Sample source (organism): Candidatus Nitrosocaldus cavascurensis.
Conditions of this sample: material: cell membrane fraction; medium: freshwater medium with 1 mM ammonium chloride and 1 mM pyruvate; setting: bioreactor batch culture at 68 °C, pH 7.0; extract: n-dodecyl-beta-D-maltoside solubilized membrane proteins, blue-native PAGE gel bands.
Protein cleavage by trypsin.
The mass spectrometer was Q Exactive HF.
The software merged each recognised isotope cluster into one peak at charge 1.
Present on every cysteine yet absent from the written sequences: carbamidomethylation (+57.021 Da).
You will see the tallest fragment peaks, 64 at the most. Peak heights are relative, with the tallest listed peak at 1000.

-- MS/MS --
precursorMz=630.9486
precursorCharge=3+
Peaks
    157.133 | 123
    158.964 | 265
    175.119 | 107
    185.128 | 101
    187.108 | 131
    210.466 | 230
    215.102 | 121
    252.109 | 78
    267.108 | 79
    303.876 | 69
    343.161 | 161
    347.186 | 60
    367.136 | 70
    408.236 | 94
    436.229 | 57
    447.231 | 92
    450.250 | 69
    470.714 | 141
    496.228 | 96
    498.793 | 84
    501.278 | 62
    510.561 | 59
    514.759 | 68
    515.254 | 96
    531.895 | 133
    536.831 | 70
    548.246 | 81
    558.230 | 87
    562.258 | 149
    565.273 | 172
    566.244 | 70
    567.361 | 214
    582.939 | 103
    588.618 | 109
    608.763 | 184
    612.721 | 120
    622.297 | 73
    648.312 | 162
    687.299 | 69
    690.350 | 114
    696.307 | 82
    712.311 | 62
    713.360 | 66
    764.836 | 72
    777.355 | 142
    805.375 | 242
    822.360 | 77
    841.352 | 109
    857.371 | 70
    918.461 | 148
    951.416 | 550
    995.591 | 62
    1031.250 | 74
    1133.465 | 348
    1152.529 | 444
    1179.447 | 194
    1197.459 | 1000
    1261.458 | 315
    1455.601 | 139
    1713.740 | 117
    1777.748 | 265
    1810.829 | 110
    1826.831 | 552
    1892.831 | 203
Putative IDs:
#1 IANHEGVDDVEM[Oxidation]DKM[Oxidation]R [99%]
Molecular formula: C75H123N23O30S2; Calculated monoisotopic mass: 1889.8248 Da; Precursor mass error: -0.4 ppm; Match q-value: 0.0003; Taxon: Candidatus Nitrosocaldus; Precursor neutral mass: 1889.824 Da; Order taken from the database: N3-H4, V7-D9, M12-D13, K14-M15
Peaks accounted for: 157.133 -> a2, 175.119 -> y1, 185.128 -> b2, 408.236 -> a4, 436.229 -> b4, 450.250 -> y3, 470.714 -> y7++, 501.278 -> y4-CH4SO, 548.246 -> b5-NH3, 565.273 -> b5, 622.297 -> b6, 648.312 -> y5-CH4SO, 712.311 -> y5, 777.355 -> y6-CH4SO, 841.352 -> y6, 951.416 -> b9, 1455.601 -> y12, 1713.740 -> y15-CH4SO, 1777.748 -> y15